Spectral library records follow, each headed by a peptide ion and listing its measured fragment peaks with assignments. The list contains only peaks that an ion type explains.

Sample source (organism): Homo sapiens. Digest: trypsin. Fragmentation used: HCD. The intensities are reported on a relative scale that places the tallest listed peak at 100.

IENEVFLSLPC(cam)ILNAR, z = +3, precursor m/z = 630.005
120.08 48 F immonium
175.12 30 y1
215.14 9 a2
226.08 10 EN-H2O internal
243.14 8 b2
244.09 8 EN internal
258.09 22 PC(cam) internal
343.16 13 NEV internal
360.19 9 y3
371.17 12 LPC(cam) internal
373.13 10 ENE internal
422.23 33 y7++
473.28 23 y4
486.22 15 b4
585.29 11 b5
586.37 17 y5
732.35 7 b6
746.40 39 y6
843.45 100 y7
Reliability: secure, 99%

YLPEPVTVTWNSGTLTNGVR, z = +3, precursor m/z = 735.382
136.08 95 Y immonium
159.09 100 W immonium
169.13 27 PV-CO internal
175.12 20 y1
197.13 19 PV internal
199.11 37 PE-CO internal
227.10 62 PE internal
249.16 86 a2
260.14 14 TW-CO internal
277.15 21 b2
280.17 24 PVT-H2O internal
288.13 16 TW internal
298.18 25 PVT internal
324.16 12 PEP internal
397.24 13 PVTV internal
423.22 28 PEPV internal
445.25 19 y4
498.29 12 PVTVT internal
524.27 13 PEPVT internal
546.30 59 y5
623.34 14 PEPVTV internal
659.38 43 y6
760.43 26 y7
817.45 68 y8
886.47 16 y9-H2O
904.48 71 y9
1001.51 23 y10-NH3
1018.53 65 y10
1187.58 13 y11-NH3
1204.61 21 y11
1288.64 12 y12-NH3
1305.66 25 y12
Reliability: secure, 99%

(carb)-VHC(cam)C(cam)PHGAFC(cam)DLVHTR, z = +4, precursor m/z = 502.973
110.07 100 H immonium
115.09 48 a1
120.08 56 F immonium
133.04 12 C(cam) immonium
143.08 19 b1
175.12 32 y1
207.12 25 y3++
235.12 28 PH internal
237.14 16 VH internal
276.17 22 y2
280.14 10 b2
413.23 62 y3
481.69 15 b8++
512.29 38 y4
625.38 12 y5
692.75 17 b11++
693.25 17 b11++ isotope
705.34 12 y12++
740.40 11 y6
Reliability: probable, 85%